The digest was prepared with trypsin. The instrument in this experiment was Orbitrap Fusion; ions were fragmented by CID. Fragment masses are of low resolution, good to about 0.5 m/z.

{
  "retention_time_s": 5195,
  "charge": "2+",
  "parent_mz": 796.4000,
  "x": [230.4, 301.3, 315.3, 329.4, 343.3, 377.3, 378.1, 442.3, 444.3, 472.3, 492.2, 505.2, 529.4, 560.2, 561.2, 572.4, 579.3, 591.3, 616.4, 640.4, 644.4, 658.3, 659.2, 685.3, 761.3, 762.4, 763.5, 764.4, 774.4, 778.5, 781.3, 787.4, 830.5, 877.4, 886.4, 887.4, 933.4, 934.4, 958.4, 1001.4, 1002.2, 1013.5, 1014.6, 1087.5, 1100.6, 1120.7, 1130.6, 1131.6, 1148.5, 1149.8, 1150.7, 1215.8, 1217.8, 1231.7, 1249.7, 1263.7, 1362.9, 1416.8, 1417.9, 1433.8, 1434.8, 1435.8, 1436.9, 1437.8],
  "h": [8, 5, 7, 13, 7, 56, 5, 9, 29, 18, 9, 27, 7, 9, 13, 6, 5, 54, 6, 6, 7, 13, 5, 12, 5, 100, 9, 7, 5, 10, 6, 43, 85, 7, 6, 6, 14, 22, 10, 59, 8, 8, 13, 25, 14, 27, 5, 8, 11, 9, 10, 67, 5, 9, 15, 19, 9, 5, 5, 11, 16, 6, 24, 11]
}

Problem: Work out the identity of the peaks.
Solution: 505.2 (y(4)); 762.4 (y(7) +GAE); 877.4 (y(8) +D); 1120.7 (y(11) +GSV); 1249.7 (y(12) +E); 343.3 (b(1) +[+229.1629]-L); 472.3 (b(2) +E); 529.4 (b(3) +G); 830.5 (b(6) +SVD); 887.4 (b(7) +G); 1087.5 (b(9) +AE); 1231.7 (b(11) +GS); 315.3 (a(1)); 444.3 (a(2)); 958.4 (b(8) or y(9)-H2O); 787.4 (prec-H2O 2+); 763.5 (y(7) M+1)

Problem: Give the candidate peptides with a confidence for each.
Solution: [+229.1629]-LEGSVDGAEGSWR
Estimated probability: 99%
Could also be: none